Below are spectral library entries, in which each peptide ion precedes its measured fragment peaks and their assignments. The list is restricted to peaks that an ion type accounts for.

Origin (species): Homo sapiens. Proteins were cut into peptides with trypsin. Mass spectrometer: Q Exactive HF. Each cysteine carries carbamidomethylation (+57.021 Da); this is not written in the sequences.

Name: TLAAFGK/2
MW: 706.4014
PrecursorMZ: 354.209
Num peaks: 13
120.081 36 F immonium
129.103 47 y1-H2O
130.087 24 y1-NH3
147.113 35 y1
186.124 8 y2-H2O
187.145 100 a2
197.130 6 b2-H2O
204.135 29 y2
215.140 9 b2
351.203 24 y3
422.241 10 y4
493.278 32 y5
606.365 4 y6
How sure: 99%